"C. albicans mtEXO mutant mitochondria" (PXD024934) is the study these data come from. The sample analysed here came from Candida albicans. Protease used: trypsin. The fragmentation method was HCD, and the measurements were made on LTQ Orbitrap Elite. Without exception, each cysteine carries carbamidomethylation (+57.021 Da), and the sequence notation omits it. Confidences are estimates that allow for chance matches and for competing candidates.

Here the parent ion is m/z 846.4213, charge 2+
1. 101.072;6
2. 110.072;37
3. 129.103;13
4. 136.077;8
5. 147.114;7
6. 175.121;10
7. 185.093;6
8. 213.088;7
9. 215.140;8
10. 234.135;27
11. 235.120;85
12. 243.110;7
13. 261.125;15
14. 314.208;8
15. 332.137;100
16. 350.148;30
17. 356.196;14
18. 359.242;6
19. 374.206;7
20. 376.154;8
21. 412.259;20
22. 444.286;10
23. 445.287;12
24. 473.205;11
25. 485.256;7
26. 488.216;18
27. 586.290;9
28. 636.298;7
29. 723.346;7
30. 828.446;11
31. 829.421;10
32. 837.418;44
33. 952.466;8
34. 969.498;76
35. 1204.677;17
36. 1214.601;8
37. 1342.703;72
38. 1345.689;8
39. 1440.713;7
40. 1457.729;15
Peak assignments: 147.11 is y1 | 969.50 is y9 | 485.26 is y9^2 | 1342.70 is y12 | 1457.73 is y13 | 235.12 is b2 | 350.15 is b3 | 723.35 is b6 | 129.10 is y1-18 | 952.47 is y9-17 | 1440.71 is y13-17 | 332.14 is b3-18 | 837.42 is precursor-18^2 | 185.09 is internal-PD-28 | 213.09 is internal-PD | 261.13 is internal-PY | 376.15 is internal-DPY | 473.21 is internal-PDPY | 586.29 is internal-PDPYI | 110.07 is imm H | 136.08 is imm Y
Sequence: HPDPYIPPCRPGGTK
ID confidence: good
Mods: only the fixed ones
Molecular formula: C75H114N22O21S
Calculated mass: 1690.8250 Da
Mass error: +1.8 ppm
Cleavages seen: 4 of 14
Species: Candida albicans